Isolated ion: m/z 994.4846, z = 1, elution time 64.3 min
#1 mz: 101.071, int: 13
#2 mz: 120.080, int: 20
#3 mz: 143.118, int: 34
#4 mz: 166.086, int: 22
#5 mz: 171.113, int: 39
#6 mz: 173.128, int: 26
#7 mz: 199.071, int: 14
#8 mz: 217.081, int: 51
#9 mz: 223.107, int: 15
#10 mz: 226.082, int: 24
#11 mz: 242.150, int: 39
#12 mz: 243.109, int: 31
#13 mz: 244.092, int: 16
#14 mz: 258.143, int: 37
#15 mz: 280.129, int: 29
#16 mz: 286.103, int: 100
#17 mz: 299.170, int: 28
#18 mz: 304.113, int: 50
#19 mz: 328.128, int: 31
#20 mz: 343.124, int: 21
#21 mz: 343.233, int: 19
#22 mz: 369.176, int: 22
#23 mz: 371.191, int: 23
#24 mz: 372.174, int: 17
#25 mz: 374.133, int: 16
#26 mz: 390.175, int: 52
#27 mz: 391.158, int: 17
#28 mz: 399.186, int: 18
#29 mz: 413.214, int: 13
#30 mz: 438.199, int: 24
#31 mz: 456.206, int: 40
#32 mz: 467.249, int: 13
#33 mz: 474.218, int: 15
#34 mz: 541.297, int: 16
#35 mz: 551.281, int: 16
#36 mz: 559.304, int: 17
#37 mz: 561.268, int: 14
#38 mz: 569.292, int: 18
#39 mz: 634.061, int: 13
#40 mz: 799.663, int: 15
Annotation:
y_1 +F	166.086
y_2 +N	280.129
b_2 +SE	217.081
b_3 +S	304.113
b_5 +IG	474.218
y_3-H2O	390.175
y_5-NH3	561.268
b_4-H2O	399.186
b_5-H2O	456.206
b_6-H2O	569.292
int. SIG	258.143
int. GLQ	299.170
int. GLQN	413.214
imm(Q)	101.071
imm(F)	120.080
First choice: SESIGLQNF (confidence 99%)
PTMs: none; Molecular formula: C43H67N11O16; Precursor mass error: +0.6 ppm; Matched intensity: 40%; Backbone bonds with an ion: 5 of 8; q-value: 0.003; Source protein: Collagen alpha-1(VI) chain (COL6A1, P12109); Location: 623-631; Organism: Homo sapiens; Observed mass: 993.477 Da

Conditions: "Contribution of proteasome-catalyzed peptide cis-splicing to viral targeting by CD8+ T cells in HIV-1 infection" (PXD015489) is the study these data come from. The material is from Homo sapiens. The study asks whether proteasome-catalyzed peptide cis-splicing generates HLA class I-bound HIV-1 epitopes on infected cells. HLA-I peptides were immunoprecipitated from HIV-1-infected and uninfected human cell lines (C8166 T cells and CD4.221 single HLA allele transfectants) and sequenced de novo by LC-MS/MS to find spliced viral peptides. Experimental condition: strain: C8166; material: T cell line cells; treatment: HIV-1 IIIB infection; extract: HLA class I-bound peptides (W6/32 immunoprecipitation). No protease step here; the peptides were measured undigested. The experiment used Orbitrap Fusion Lumos as its mass spectrometer.